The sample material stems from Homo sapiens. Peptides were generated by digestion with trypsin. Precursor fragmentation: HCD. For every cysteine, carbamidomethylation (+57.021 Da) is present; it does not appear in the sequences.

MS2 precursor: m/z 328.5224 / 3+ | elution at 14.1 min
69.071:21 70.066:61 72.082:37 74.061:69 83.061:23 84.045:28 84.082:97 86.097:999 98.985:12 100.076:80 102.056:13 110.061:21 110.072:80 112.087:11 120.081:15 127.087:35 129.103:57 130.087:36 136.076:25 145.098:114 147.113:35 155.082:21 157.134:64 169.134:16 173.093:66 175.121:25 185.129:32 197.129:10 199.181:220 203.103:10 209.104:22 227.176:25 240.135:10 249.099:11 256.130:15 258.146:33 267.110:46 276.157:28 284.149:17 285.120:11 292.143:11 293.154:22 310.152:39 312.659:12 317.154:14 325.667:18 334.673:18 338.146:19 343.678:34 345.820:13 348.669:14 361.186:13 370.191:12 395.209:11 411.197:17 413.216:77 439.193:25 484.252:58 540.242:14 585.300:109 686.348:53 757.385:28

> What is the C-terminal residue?
K, that is, lysine.

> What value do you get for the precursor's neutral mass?
982.545 Da; that is (m/z − 1.00728) times 3.

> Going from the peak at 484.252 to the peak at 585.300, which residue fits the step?
Gap of 101.048 observed, consistent with residue mass 101.048 for threonine (T).

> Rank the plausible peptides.
LIATTAHEK (0.99)

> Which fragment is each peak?
y1++ 74.06, immonium E-H2O 84.05, immonium K-NH3 84.08, immonium L/I 86.10, immonium E 102.06, immonium H 110.07, y1-H2O 129.10, y1-NH3 130.09, internal-AT-CO 145.10, y1 147.11, internal-AT-H2O 155.08, internal-IA-CO 157.13, internal-AT 173.09, internal-IA 185.13, a2 199.18, internal-TT 203.10, internal-AH 209.10, b2 227.18, internal-HE-H2O 249.10, y2-H2O 258.15, internal-HE 267.11, y2 276.16, y5-H2O++ 284.15, internal-TAH-H2O 292.14, y5++ 293.15, internal-TAH 310.15, y6-H2O++ 334.67, internal-AHE 338.15, y6++ 343.68, y7-H2O++ 370.19, y3-H2O 395.21, internal-TTAH 411.20, y3 413.22, internal-TAHE 439.19, y4 484.25, y5 585.30, y6 686.35, y7 757.39